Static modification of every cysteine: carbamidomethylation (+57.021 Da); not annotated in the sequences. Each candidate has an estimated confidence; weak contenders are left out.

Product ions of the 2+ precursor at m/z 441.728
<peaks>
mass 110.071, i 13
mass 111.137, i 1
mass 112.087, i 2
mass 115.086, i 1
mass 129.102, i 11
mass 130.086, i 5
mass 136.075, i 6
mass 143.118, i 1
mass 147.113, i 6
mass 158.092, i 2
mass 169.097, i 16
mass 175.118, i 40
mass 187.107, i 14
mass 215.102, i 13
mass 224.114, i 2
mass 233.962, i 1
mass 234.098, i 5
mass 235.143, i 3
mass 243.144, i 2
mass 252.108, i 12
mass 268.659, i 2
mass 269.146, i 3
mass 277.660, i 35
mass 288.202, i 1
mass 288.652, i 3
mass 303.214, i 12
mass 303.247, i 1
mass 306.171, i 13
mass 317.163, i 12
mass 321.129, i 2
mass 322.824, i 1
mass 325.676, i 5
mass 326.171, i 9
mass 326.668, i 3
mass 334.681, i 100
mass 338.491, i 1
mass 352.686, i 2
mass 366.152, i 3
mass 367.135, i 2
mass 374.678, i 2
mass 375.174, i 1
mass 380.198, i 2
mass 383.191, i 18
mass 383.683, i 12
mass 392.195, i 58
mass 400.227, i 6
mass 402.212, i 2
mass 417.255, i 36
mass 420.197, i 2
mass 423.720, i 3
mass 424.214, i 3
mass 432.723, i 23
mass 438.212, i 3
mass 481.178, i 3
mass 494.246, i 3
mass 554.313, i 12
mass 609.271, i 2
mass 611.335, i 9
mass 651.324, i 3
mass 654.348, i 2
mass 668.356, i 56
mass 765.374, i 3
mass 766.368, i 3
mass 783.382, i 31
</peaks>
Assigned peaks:
* 175.118 = y1 +R
* 303.214 = y2 +K
* 417.255 = y3 +N
* 554.313 = y4 +H
* 277.660 = y4(2+)
* 611.335 = y5 +G
* 306.171 = y5(2+)
* 668.356 = y6 +G
* 334.681 = y6(2+)
* 783.382 = y7 +D
* 392.195 = y7(2+)
* 215.102 = b2 +VD
* 158.092 = y1-NH3
* 400.227 = y3-NH3
* 269.146 = y4-NH3(2+)
* 651.324 = y6-NH3
* 326.171 = y6-NH3(2+)
* 765.374 = y7-H2O
* 383.191 = y7-H2O(2+)
* 383.683 = y7-NH3(2+)
* 187.107 = a2
* 432.723 = parent-H2O(2+)
* 224.114 = HN-CO internal
* 243.144 = NK internal
* 252.108 = HN internal
* 366.152 = GGHN internal
* 367.135 = DGGH internal
* 110.071 = Imm-H
* 112.087 = Imm-R-NH3
Interpretation: VDGGHNKR
Estimated probability: 99%
Mods: none
Calculated monoisotopic mass: 881.4468 Da
Intensity explained: 82%
From protein: Butyrophilin-like protein 8 (BTNL8, Q6UX41)
Taxon: Homo sapiens
Observed mass: 881.441 Da

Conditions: Material from Homo sapiens was analysed. The experiment used HCD for fragmentation.